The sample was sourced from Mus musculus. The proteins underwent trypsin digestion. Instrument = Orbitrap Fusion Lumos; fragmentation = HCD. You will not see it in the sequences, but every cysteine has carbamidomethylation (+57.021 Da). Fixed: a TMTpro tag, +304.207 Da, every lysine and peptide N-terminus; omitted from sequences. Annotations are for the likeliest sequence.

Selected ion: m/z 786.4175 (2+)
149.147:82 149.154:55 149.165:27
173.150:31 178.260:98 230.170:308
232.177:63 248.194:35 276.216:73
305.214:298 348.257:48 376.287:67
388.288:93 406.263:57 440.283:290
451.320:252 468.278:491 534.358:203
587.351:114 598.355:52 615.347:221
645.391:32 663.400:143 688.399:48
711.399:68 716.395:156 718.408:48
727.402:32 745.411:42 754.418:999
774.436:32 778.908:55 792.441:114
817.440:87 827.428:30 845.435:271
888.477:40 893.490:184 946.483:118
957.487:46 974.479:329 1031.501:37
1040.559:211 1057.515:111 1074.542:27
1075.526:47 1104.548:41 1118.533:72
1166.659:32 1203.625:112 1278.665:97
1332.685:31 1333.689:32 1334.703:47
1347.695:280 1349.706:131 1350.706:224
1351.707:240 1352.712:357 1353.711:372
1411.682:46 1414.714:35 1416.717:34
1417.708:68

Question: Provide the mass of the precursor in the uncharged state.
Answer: That works out to 1570.820 Da: (m/z − 1.00728) × 2.

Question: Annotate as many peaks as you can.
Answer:
451.320: y1
598.355: y2
727.402: y3
957.487: y5
1104.548: y6
468.278: b1
615.347: b2
716.395: b3
845.435: b4
974.479: b5
534.358: y2-CH4SO
663.400: y3-CH4SO
792.441: y4-CH4SO
893.490: y5-CH4SO
1040.559: y6-CH4SO
827.428: b4-H2O
1057.515: b6-CH4SO
440.283: a1
587.351: a2
688.399: a3
817.440: a4
946.483: a5
754.418: parent-CH4SO 2+
305.214: cleaved tag

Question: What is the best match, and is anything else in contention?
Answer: {"YFTEEM[Oxidation]K": "99%"}

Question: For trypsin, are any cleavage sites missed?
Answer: Zero.

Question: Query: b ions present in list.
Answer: b1, b2, b3, b4 and b5.

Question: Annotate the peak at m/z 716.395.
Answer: Peak m/z 716.395 -> b3: the first 3 residues (YFT), charge 1+.